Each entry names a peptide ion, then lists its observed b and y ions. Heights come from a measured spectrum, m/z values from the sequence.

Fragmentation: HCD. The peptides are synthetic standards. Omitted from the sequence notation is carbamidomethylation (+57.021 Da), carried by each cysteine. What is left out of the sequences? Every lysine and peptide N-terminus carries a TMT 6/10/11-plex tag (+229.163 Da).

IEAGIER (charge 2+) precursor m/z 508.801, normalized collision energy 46
600.355: 100 <b4>,
175.119: 99 <y1>,
472.297: 43 <b2>,
545.304: 35 <y5>,
543.334: 34 <b3>,
343.254: 23 <b1>,
674.347: 12 <y6>,
304.162: 8 <y2>,
474.267: 7 <y4>,
713.440: 7 <b5>,
417.246: 5 <y3>

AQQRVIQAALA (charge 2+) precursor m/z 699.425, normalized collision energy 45
527.322: 100 <b7^2+>,
429.266: 60 <b2>,
301.207: 44 <b1>,
562.841: 35 <b8^2+>,
557.324: 28 <b3>,
463.293: 25 <b6^2+>,
406.751: 21 <b5^2+>,
203.139: 19 <y2>,
598.359: 11 <b9^2+>,
925.578: 11 <b6>,
713.426: 8 <b4>,
1097.643: 8 <y10>,
1053.637: 7 <b7>,
1124.674: 7 <b8>,
812.494: 6 <b5>,
841.525: 4 <y8>,
969.584: 4 <y9>

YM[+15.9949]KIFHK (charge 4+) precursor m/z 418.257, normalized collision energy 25
449.267: 100 <b3^2+>,
513.335: 90 <y2>,
376.276: 86 <y1>,
505.809: 73 <b4^2+>,
579.343: 66 <b5^2+>,
257.171: 58 <y2^2+>,
660.403: 31 <y3>,
330.705: 15 <y3^2+>,
393.234: 13 <b1>,
432.251: 11 <b6^3+>,
377.587: 2 <y5^3+>,
387.247: 2 <y4^2+>,
540.269: 2 <b2>,
647.873: 1 <b6^2+>

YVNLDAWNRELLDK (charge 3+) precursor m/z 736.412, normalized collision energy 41
376.276: 100 <y1>,
834.456: 92 <b5>,
393.234: 69 <b1>,
687.391: 55 <y9^2+>,
606.345: 52 <b3>,
905.493: 39 <b6>,
492.302: 36 <b2>,
491.303: 35 <y2>,
604.387: 29 <y3>,
717.471: 23 <y4>,
846.513: 17 <y5>,
719.429: 15 <b4>,
916.481: 14 <b13^2+>,
858.967: 12 <b12^2+>,
858.468: 9 <y12^2+>,
908.002: 8 <y13^2+>,
745.883: 7 <b10^2+>,
501.811: 6 <y6^2+>,
802.425: 5 <b11^2+>,
1091.572: 5 <b7>,
246.155: 4 <y2^2+>,
558.832: 4 <y7^2+>,
1205.615: 3 <b8>,
1373.774: 3 <y9>,
801.446: 2 <y11^2+>

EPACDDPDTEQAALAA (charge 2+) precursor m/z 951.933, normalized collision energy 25
917.387: 100 <b6>,
1359.557: 36 <b10>,
1129.467: 32 <b8>,
359.213: 28 <b1>,
1230.515: 24 <b9>,
802.360: 16 <b5>,
527.303: 12 <b3>,
687.333: 12 <b4>,
1629.690: 8 <b13>,
161.092: 4 <y2>,
274.176: 4 <y3>,
1487.616: 4 <b11>,
1558.653: 4 <b12>

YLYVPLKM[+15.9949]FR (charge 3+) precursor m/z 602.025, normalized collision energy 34
669.381: 100 <b3>,
768.449: 69 <b4>,
175.119: 67 <y1>,
393.234: 62 <b1>,
506.318: 59 <b2>,
668.426: 47 <b7^2+>,
706.420: 31 <y9^2+>,
518.812: 30 <y6^2+>,
322.187: 21 <y2>,
649.878: 19 <y8^2+>,
815.478: 16 <b9^2+>,
826.481: 15 <y4>,
741.943: 13 <b8^2+>,
1036.617: 11 <y6>,
568.347: 9 <y7^2+>,
978.586: 4 <b6>,
413.744: 3 <y4^2+>

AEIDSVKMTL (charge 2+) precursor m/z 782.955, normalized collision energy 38
658.361: 100 <b4>,
430.250: 87 <b2>,
601.363: 79 <b7^2+>,
745.393: 46 <b5>,
301.207: 43 <b1>,
907.548: 43 <y6>,
844.461: 38 <b6>,
717.407: 33 <b9^2+>,
666.883: 31 <b8^2+>,
721.448: 30 <y4>,
543.334: 24 <b3>,
1022.575: 19 <y7>,
1135.659: 14 <y8>,
1264.702: 12 <y9>,
820.516: 9 <y5>

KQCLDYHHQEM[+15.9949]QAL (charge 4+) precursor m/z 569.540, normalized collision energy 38
552.318: 100 <b5^2+>,
599.975: 61 <b10^3+>,
702.379: 46 <b7^2+>,
556.961: 44 <b9^3+>,
648.987: 33 <b11^3+>,
132.102: 25 <y1>,
633.849: 21 <b6^2+>,
514.275: 18 <b8^3+>,
203.139: 12 <y2>,
691.673: 9 <b12^3+>,
770.908: 9 <b8^2+>,
438.262: 7 <b3^2+>,
294.218: 3 <b1^2+>,
358.247: 3 <b2^2+>,
468.588: 3 <b7^3+>,
494.804: 3 <b4^2+>,
834.938: 2 <b9^2+>,
899.459: 2 <b10^2+>,
1103.628: 2 <b5>,
1266.692: 2 <b6>

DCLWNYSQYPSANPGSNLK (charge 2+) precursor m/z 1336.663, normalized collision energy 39
505.228: 100 <b2>,
844.509: 88 <y6>,
618.312: 81 <b3>,
345.197: 66 <b1>,
376.276: 64 <y1>,
918.434: 58 <b5>,
804.391: 41 <b4>,
489.360: 27 <y2>,
603.403: 20 <y3>,
1081.497: 19 <b6>,
1213.674: 18 <y10>,
690.435: 17 <y4>,
1168.529: 14 <b7>,
958.552: 12 <y7>,
1296.588: 11 <b8>,
747.456: 8 <y5>,
1029.589: 5 <y8>,
1459.651: 3 <b9>,
1116.621: 2 <y9>

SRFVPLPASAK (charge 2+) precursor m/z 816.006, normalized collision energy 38
816.493: 100 <b5>,
702.435: 21 <y5>,
912.572: 12 <y7>,
376.276: 11 <y1>,
473.303: 5 <b2>,
534.345: 5 <y3>,
447.313: 4 <y2>,
719.440: 3 <b4>,
620.372: 2 <b3>,
929.577: 2 <b6>,
1158.708: 2 <y9>,
592.853: 1 <b9^2+>,
1011.640: 1 <y8>

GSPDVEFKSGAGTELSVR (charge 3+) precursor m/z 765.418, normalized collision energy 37
586.303: 100 <b4>,
175.119: 84 <y1>,
854.975: 64 <y14^2+>,
374.224: 48 <b2>,
474.303: 44 <y4>,
910.975: 44 <b14^2+>,
659.874: 40 <b8^2+>,
740.920: 40 <y12^2+>,
814.414: 32 <b6>,
961.015: 28 <y16^2+>,
976.506: 28 <y10>,
287.192: 24 <b1>,
1060.567: 24 <b17^2+>,
685.372: 20 <b5>,
767.419: 20 <b11^2+>,
761.415: 16 <y7>,
832.452: 16 <y8>,
846.454: 16 <b13^2+>,
967.517: 16 <b15^2+>,
667.385: 12 <y11^2+>,
703.390: 12 <b9^2+>,
731.901: 12 <b10^2+>,
795.930: 12 <b12^2+>,
805.441: 12 <y13^2+>,
889.474: 12 <y9>,
1011.033: 12 <b16^2+>,
274.187: 8 <y2>,
361.219: 8 <y3>,
704.394: 8 <y6>,
1004.531: 8 <y17^2+>

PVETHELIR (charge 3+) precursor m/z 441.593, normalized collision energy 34
530.330: 100 <y4>,
334.198: 71 <y5^2+>,
555.334: 64 <b3>,
401.287: 54 <y3>,
426.291: 41 <b2>,
656.382: 40 <b4>,
175.119: 34 <y1>,
384.722: 33 <y6^2+>,
461.745: 30 <b6^2+>,
397.224: 24 <b5^2+>,
667.389: 20 <y5>,
288.203: 12 <y2>,
518.287: 8 <b7^2+>,
768.436: 7 <y6>,
897.479: 4 <y7>,
327.223: 2 <b1>,
574.829: 2 <b8^2+>,
996.547: 2 <y8>,
449.243: 1 <y7^2+>,
793.441: 1 <b5>

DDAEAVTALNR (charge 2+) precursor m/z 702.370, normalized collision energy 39
460.224: 100 <b2>,
731.341: 97 <b5>,
175.119: 87 <y1>,
660.304: 71 <b4>,
944.516: 58 <y9>,
345.197: 53 <b1>,
830.409: 39 <b6>,
744.436: 33 <y7>,
1059.543: 26 <y10>,
531.261: 24 <b3>,
931.457: 19 <b7>,
574.331: 16 <y5>,
1002.494: 16 <b8>,
473.283: 12 <y4>,
873.479: 12 <y8>,
289.162: 11 <y2>,
673.399: 11 <y6>,
402.246: 8 <y3>,
1115.578: 4 <b9>